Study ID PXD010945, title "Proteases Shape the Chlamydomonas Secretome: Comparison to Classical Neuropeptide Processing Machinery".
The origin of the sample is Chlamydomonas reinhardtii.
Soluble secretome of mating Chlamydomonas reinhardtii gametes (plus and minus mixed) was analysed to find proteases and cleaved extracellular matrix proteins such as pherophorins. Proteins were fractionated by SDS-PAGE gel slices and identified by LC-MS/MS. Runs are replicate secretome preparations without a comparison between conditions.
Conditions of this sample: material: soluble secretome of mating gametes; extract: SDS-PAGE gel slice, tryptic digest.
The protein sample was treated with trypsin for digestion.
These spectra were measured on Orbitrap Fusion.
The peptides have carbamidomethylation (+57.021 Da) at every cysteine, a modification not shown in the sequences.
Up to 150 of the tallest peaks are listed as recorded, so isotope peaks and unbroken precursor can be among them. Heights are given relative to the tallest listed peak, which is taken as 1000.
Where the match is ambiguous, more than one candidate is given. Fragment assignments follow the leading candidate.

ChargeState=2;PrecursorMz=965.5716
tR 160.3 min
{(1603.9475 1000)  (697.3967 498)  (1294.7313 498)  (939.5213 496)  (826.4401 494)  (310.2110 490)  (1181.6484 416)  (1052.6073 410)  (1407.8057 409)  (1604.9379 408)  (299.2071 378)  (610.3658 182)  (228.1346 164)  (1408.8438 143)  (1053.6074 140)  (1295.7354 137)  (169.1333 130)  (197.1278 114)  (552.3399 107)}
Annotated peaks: 610.3658 is y6, 697.3967 is y7, 826.4401 is y8, 939.5213 is y9, 1052.6073 is y10, 1181.6484 is y11, 1294.7313 is y12, 1407.8057 is y13, 1603.9475 is y15, 228.1346 is b3, 169.1333 is int(VP-CO), 197.1278 is int(VP), 310.2110 is int(PVL), 552.3399 is int(PVLLE), 1053.6074 is y10 isotope, 1295.7354 is y12 isotope, 1604.9379 is y15 isotope
Best match: IGGVPVLLELLESPAPGLR
Chance of being right: 99%
Competing matches: -
Theoretical neutral mass: 1929.1299 Da
Intensity explained: 92%
Backbone bonds with an ion: 10 of 18
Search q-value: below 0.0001
Protein: Nucleotide exchange factor Fes1 domain-containing protein (CHLRE_09g397512v5, A0A2K3DEQ0)
Position in protein: 119-137